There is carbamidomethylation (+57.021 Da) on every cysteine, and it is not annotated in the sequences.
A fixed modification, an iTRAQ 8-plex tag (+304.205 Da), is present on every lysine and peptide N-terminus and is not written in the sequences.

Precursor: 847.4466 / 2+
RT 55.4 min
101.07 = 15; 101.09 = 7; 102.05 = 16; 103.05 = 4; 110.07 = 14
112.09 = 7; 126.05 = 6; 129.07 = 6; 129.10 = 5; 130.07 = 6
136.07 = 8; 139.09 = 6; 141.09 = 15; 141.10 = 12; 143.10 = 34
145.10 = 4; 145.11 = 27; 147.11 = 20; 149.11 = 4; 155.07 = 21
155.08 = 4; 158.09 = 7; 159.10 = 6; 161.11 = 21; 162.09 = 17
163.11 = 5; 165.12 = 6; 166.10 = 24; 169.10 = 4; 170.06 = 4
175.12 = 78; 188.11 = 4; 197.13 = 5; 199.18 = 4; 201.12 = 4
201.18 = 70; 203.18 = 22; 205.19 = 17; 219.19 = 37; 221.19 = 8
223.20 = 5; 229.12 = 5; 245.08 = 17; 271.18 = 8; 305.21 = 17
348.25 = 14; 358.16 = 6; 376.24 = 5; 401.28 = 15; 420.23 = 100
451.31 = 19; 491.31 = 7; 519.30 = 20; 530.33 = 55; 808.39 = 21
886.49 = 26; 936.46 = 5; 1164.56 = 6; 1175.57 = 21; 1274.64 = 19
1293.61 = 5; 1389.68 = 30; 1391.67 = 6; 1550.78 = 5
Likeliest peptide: DVSSDQLDEILR (0.99)
Elemental formula: C64[13C]7H120N19[15N]O27 | Monoisotopic mass: 1692.8837 Da | Explained intensity: 47% | Backbone bonds with an ion: 7 of 11 | Neutral mass: 1692.879 Da | Order taken from the database: S3-D5, L7-D8
Peak assignments: 101.07 is Q immonium | 102.05 is E immonium | 112.09 is R-NH3 immonium | 158.09 is y1-NH3 | 175.12 is y1 | 271.18 is y2-NH3 | 305.21 is whole tag | 358.16 is LDE internal | 401.28 is y3 | 420.23 is b1 | 491.31 is a2 | 519.30 is b2 | 530.33 is y4 | 808.39 is b5 | 886.49 is y7 | 936.46 is b6 | 1164.56 is b8 | 1175.57 is y10 | 1274.64 is y11 | 1293.61 is b9 | 1389.68 is b10-NH3

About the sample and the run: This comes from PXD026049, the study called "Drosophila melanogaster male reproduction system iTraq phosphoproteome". Sample from Drosophila melanogaster. Digestion of the proteins employed trypsin. Acquisition details: instrument Q Exactive HF, fragmentation HCD.